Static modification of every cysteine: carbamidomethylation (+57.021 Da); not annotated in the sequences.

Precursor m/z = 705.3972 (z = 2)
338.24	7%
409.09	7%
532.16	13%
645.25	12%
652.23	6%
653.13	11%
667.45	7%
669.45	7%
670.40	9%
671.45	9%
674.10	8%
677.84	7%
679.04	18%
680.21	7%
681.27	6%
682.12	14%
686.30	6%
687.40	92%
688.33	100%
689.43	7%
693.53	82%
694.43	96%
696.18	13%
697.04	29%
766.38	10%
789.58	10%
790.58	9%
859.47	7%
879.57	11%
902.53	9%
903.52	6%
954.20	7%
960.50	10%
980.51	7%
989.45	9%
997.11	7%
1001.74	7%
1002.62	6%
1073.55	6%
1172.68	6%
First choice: M(+15.99)NFVLPLATFLK
Match confidence: 50%
Could also be: AGGPPKLDAATGAKR, probability 15%; anything else, probability 35%
Another sequence also explains some of the peaks.
Observed mass: 1408.780 Da
Peak labels under the best match: 409.09 [b3] | 696.18 [parent-H2O^2] | 789.58 [y7] | 902.53 [b8 or y8] | 1001.74 [y9]

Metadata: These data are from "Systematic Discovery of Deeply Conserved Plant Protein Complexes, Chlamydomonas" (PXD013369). Source species: Chlamydomonas reinhardtii. Co-fractionation mass spectrometry (CF-MS) of Chlamydomonas reinhardtii native protein extracts, used to find conserved plant protein complexes. Whole-organism extract of strain UTEX 90 was separated by size exclusion and by ion exchange chromatography. An attempted nuclear extract of the cell-wall-less strain UTEX 2337 was separated by size exclusion. Each fraction was analysed by LC-MS/MS. Sample details: run type: fraction series; strain: UTEX 2337 (cell wall-less); material: whole cells; extract: nuclear extract (CelLytic PN kit); method: size exclusion fractionation (BioSep-SEC-s4000), Orbitrap Fusion; fraction: 14. Proteolysis: trypsin. Low-resolution MS/MS; allow 0.5 m/z on fragment masses.